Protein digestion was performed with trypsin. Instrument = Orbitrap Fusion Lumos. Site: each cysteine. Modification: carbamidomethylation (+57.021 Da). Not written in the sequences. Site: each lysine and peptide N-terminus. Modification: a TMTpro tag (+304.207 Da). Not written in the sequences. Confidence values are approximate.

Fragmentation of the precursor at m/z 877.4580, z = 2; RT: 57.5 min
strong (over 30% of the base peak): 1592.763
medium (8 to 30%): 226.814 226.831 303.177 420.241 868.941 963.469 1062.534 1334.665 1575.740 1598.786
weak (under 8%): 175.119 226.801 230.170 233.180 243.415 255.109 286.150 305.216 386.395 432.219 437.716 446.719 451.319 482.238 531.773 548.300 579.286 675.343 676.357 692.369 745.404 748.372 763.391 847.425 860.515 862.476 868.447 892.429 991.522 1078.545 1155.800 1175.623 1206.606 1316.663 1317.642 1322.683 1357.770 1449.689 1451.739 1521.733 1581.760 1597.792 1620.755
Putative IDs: {"DQQSQ[+0.9840]AVLFEQR": "99%"}
Modified residues: deamidation on Q5 | Calculated monoisotopic mass: 1752.8967 Da | Precursor error: +2.7 ppm | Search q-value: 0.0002 | Protein: Bdellovibrio beta-sandwich domain-containing protein (Bd1859, Q6MLZ4) | Measured neutral mass: 1752.901 Da
Annotated peaks: {"y1": 175.119, "y2-17": 286.150, "y2": 303.177, "tag ion": 305.216, "b1": 420.241, "y3": 432.219, "b2": 548.300, "y4": 579.286, "y5-17": 675.343, "b3": 676.357, "y5": 692.369, "b4": 763.391, "y7": 862.476, "precursor-18^2+": 868.447, "precursor-17^2+": 868.941, "b5": 892.429, "b6": 963.469, "y8": 991.522, "b7": 1062.534, "y9": 1078.545, "b8": 1175.623, "y10": 1206.606, "y11-18": 1316.663, "y11-17": 1317.642, "b9": 1322.683, "y11": 1334.665, "b10": 1451.739}